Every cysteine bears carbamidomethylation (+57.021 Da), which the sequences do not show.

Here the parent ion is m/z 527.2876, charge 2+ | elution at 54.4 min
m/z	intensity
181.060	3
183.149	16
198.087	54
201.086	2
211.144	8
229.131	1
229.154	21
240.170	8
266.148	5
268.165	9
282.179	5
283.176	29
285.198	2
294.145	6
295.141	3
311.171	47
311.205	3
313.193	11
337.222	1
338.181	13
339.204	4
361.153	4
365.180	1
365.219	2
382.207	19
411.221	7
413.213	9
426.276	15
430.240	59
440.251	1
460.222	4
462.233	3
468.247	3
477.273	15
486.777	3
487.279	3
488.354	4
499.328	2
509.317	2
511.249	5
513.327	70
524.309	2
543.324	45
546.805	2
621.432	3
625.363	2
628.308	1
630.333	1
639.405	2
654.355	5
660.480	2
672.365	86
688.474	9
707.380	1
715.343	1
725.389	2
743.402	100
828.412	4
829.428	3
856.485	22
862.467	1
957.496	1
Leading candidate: (carb)-GPLAELPSAR
Confidence: firm
Other possibilities: none
Modified residues: carbamylation on the N-terminus | Chemical formula: C45H76N14O15 | Theoretical neutral mass: 1052.5615 Da | Explained intensity: 69% | Backbone bonds with an ion: 6 of 9 | From protein: 182 kDa tankyrase-1-binding protein (TNKS1BP1, Q9C0C2) | Protein's organism: Homo sapiens | Observed mass: 1052.561 Da | Order not shown by the fragments: P7-R10
Ion assignments:
743.402 y7+
672.365 y6+
430.240 y4+
198.087 b2+
311.171 b3+
543.324 y5+
283.176 a3+
856.485 y8+
382.207 b4+
183.149 internal-PL-CO
477.273 y9++
413.213 y4-NH3+
211.144 internal-PL
411.221 internal-PLAE
511.249 b5+
654.355 y6-H2O+
282.179 internal-PLA
201.086 internal-AE
725.389 y7-H2O+
524.309 internal-PLAEL
229.131 y2-NH3+

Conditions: The sample was obtained from Homo sapiens. Recorded for this sample: strain: BT-474; material: cultured breast cancer cells; extract: full proteome, hydrophilic strong anion exchange fractionation; fraction: 4. Digestion: trypsin. For these spectra the fragmentation method was HCD.